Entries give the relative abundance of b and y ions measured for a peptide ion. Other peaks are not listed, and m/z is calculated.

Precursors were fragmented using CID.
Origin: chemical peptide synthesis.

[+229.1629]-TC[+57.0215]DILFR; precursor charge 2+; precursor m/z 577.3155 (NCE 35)
175.119 = 6 "y1", 322.187 = 2 "y2", 331.218 = 3 "b1", 435.271 = 8 "y3",
491.249 = 4 "b2", 548.355 = 99 "y4", 606.275 = 100 "b3", 663.382 = 2 "y5",
719.360 = 20 "b4", 823.413 = 6 "y6", 832.444 = 32 "b5", 979.512 = 17 "b6"

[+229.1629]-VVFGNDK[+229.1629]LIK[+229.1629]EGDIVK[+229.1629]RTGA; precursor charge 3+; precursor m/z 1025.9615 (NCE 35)
329.239 = 10 "b1", 404.225 = 2 "y4", 428.307 = 10 "b2", 430.779 = 1 "y6++",
487.321 = 25 "y7++", 544.835 = 1 "y8++", 573.346 = 10 "y9++", 575.375 = 8 "b3",
609.866 = 3 "b7++", 632.397 = 3 "b4", 637.867 = 2 "y10++", 666.408 = 9 "b8++",
722.950 = 7 "b9++", 746.440 = 10 "b5", 761.483 = 10 "y5", 816.496 = 16 "y11++",
860.552 = 14 "y6", 861.467 = 53 "b6", 873.038 = 12 "y12++", 901.579 = 25 "b10++",
929.580 = 20 "y13++", 966.100 = 25 "b11++", 973.636 = 90 "y7", 994.611 = 51 "b12++",
1052.125 = 68 "b13++", 1088.662 = 5 "y8", 1108.209 = 100 "y14++", 1145.684 = 26 "y9",
1158.201 = 5 "b15++", 1165.722 = 8 "y15++", 1218.725 = 6 "b7", 1222.744 = 11 "y16++",
1251.255 = 19 "y17++", 1274.727 = 10 "y10", 1324.789 = 17 "y18++", 1331.809 = 6 "b8",
1336.830 = 10 "b16++", 1374.323 = 39 "y19++", 1414.880 = 5 "b17++", 1444.893 = 10 "b9",
1465.404 = 3 "b18++", 1631.984 = 5 "y11", 1745.068 = 1 "y12", 1802.151 = 1 "b10",
1931.193 = 2 "b11"

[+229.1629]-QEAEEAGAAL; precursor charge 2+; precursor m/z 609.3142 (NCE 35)
203.139 = 30 "y2", 331.198 = 10 "y4", 402.235 = 20 "y5", 487.271 = 20 "b2",
531.277 = 40 "y6", 558.308 = 20 "b3", 687.351 = 20 "b4", 816.394 = 20 "b5",
887.431 = 30 "b6", 944.452 = 20 "b7", 1015.489 = 100 "b8"

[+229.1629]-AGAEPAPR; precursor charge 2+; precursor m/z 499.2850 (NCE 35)
175.119 = 3 "y1", 272.172 = 3 "y2", 301.207 = 3 "b1", 343.209 = 1 "y3",
358.229 = 2 "b2", 429.266 = 8 "b3", 440.262 = 100 "y4", 558.308 = 97 "b4",
569.304 = 1 "y5", 640.341 = 1 "y6", 655.361 = 1 "b5", 697.363 = 6 "y7",
726.398 = 19 "b6", 823.451 = 3 "b7"

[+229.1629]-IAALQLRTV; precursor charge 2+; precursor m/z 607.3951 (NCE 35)
219.134 = 3 "y2", 343.254 = 45 "b1", 365.235 = 2 "y6++", 375.235 = 4 "y3",
400.753 = 2 "y7++", 414.291 = 27 "b2", 436.272 = 11 "y8++", 485.328 = 41 "b3",
488.319 = 7 "y4", 498.332 = 92 "b7++", 548.856 = 99 "b8++", 616.378 = 7 "y5",
726.471 = 57 "b5", 729.462 = 20 "y6", 800.499 = 34 "y7", 839.555 = 21 "b6",
871.536 = 100 "y8"

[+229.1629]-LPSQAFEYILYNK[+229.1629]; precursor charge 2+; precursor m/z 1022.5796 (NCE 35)
343.254 = 44 "b1", 376.276 = 9 "y1", 440.307 = 8 "b2", 490.319 = 25 "y2",
527.339 = 11 "b3", 586.332 = 3 "y7++", 653.382 = 52 "y3", 655.398 = 23 "b4",
659.866 = 13 "y8++", 695.384 = 5 "y9++", 726.435 = 20 "b5", 759.414 = 7 "y10++",
766.466 = 69 "y4", 802.930 = 20 "y11++", 851.456 = 64 "y12++", 873.503 = 31 "b6",
879.550 = 68 "y5", 1002.546 = 37 "b7", 1042.613 = 39 "y6", 1165.609 = 27 "b8",
1171.656 = 11 "y7", 1278.693 = 32 "b9", 1318.724 = 23 "y8", 1389.762 = 13 "y9",
1391.777 = 27 "b10", 1517.820 = 5 "y10", 1554.841 = 16 "b11", 1604.852 = 5 "y11",
1668.883 = 4 "b12", 1701.905 = 100 "y12"

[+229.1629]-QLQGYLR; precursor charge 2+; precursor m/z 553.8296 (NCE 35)
175.119 = 26 "y1", 288.203 = 5 "y2", 358.229 = 45 "b1", 375.219 = 1 "y6++",
451.266 = 6 "y3", 471.313 = 32 "b2", 508.288 = 24 "y4", 599.371 = 38 "b3",
636.346 = 24 "y5", 656.393 = 56 "b4", 749.430 = 62 "y6", 819.456 = 100 "b5",
932.540 = 60 "b6"

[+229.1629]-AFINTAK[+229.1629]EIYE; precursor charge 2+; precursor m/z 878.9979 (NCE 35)
301.207 = 14 "b1", 311.124 = 2 "y2", 448.276 = 21 "b2", 455.758 = 2 "y5++",
491.276 = 2 "y6++", 541.800 = 1 "y7++", 561.360 = 13 "b3", 598.822 = 3 "y8++",
602.876 = 25 "b7++", 655.364 = 2 "y9++", 667.398 = 100 "b8++", 675.403 = 13 "b4",
723.940 = 85 "b9++", 728.898 = 3 "y10++", 776.450 = 10 "b5", 805.471 = 48 "b10++",
847.488 = 51 "b6", 910.508 = 15 "y5", 981.545 = 14 "y6", 1082.593 = 12 "y7",
1196.636 = 23 "y8", 1204.745 = 3 "b7", 1309.720 = 14 "y9", 1333.788 = 2 "b8",
1456.788 = 17 "y10"